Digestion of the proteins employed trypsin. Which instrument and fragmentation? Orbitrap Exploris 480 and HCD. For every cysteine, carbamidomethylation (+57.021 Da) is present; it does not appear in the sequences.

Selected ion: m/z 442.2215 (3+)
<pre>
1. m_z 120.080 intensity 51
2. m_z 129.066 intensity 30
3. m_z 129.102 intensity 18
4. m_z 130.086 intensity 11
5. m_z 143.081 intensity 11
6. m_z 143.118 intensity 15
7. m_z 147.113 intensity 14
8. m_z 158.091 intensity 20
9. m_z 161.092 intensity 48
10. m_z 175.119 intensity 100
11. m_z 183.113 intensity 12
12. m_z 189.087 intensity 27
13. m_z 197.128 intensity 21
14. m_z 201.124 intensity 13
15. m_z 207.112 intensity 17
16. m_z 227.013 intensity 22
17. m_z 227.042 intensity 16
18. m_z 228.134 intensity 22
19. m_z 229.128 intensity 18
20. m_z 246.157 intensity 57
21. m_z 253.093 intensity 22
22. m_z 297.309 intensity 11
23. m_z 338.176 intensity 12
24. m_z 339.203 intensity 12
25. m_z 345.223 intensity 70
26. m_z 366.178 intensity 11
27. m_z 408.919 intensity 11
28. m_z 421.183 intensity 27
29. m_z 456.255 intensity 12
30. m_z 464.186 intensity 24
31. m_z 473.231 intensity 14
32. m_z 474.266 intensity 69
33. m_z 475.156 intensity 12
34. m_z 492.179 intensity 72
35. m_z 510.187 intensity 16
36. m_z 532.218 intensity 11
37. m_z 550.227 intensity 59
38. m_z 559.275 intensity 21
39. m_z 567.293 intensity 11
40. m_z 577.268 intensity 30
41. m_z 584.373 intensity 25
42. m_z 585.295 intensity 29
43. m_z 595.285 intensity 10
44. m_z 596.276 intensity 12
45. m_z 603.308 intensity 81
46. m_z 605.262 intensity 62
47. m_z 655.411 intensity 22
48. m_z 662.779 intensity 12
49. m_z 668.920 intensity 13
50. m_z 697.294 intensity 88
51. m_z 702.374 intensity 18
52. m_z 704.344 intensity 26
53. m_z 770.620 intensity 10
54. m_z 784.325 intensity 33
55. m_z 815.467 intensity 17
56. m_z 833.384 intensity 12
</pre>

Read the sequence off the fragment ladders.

The precursor at m/z 442.2215, charge 3+, has a neutral mass of 1323.643 Da.

For the y series, read from the C-terminus and start from water plus a proton (19.018):
y1 175.119: +156.101 = R
y2 246.157: +71.038 = A
y3 345.223: +99.066 = V
y4 474.266: +129.043 = E
y5 603.308: +129.042 = E
y6 702.374: +99.066 = V
y7 815.467: +113.093 = L/I
Delta (MH+ - last y): 509.18 = an unread stretch

From these steps alone: {509.18}LVEEVAR. I and L are not distinguished.

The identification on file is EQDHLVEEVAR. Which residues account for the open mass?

509.18: EQDH, 509.187 by calculation
Whole peptide: calculated 1323.642 Da, measured 1323.643.

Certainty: near certain, 99%
Fragment assignments: 158.091 -> y(1)-NH3+, 175.119 -> y(1)+, 229.128 -> y(2)-NH3+, 246.157 -> y(2)+, 253.093 -> internal DH, 345.223 -> y(3)+, 366.178 -> internal DHL, 456.255 -> y(4)-H2O+, 474.266 -> y(4)+, 492.179 -> b(4)-H2O+, 510.187 -> b(4)+, 585.295 -> y(5)-H2O+, 603.308 -> y(5)+, 605.262 -> b(5)-H2O+, 702.374 -> y(6)+, 704.344 -> b(6)-H2O+, 815.467 -> y(7)+, 833.384 -> b(7)-H2O+
Probable co-eluting peptide: TSFEMDR (2+), giving 189.087 -> b(2)+, 421.183 -> y(3)+, 550.227 -> y(4)+, 697.294 -> y(5)+, 784.325 -> y(6)+